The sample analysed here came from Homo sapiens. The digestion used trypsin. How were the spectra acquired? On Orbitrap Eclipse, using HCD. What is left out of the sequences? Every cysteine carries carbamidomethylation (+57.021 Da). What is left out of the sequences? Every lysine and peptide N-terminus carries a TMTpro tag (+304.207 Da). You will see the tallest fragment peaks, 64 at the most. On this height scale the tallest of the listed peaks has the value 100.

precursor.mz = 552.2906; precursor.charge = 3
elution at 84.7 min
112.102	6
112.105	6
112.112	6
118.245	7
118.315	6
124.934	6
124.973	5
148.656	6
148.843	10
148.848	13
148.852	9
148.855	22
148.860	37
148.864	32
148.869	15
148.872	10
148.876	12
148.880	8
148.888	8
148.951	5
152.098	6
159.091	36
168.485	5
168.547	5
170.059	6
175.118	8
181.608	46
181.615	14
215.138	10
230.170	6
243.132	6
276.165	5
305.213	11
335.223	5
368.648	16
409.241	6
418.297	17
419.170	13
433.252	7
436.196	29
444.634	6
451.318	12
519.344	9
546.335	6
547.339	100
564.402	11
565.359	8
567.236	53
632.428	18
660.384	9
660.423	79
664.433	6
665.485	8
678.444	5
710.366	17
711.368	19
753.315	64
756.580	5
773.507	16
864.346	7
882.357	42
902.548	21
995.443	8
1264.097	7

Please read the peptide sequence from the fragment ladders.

Precursor m/z 552.2906, charge 3+, neutral mass 1653.850 Da.

From the C-terminus, the y series, with water plus one proton (19.018) as its origin:
y1 175.118: +156.100 = R
y2 276.165: +101.047 = T
y3 436.196: +160.031 = C(+57.02)
y4 567.236: +131.040 = M
y5 753.315: +186.079 = W
y6 882.357: +129.042 = E
y7 995.443: +113.086 = L/I
What is left from the last y ion to MH+: 659.41 = a stretch of undetermined residues

b-ion ladder, read starting at the N-terminus, from a single proton (1.007):
b1 418.297: +417.290 = L/I with the terminal +304.21
b2 547.339: +129.042 = E
b3 660.423: +113.084 = L/I
b4 773.507: +113.084 = L/I
b5 902.548: +129.041 = E

The peptide matched here is LEILEWMCTR; its mass is calculated as 1653.854 Da. The steps do not tell L from I, so the letters chosen there are not shown by the ladders.

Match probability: 99%
Fragment assignments:
159.091  W immonium
175.118  y_1
215.138  int. EI-28
243.132  int. EI
276.165  y_2
305.213  cleaved tag
368.648  y_5-17^2
418.297  b_1
419.170  y_3-17
436.196  y_3
519.344  a_2
547.339  b_2
567.236  y_4
632.428  a_3
660.423  b_3
753.315  y_5
773.507  b_4
864.346  y_6-18
882.357  y_6
902.548  b_5
995.443  y_7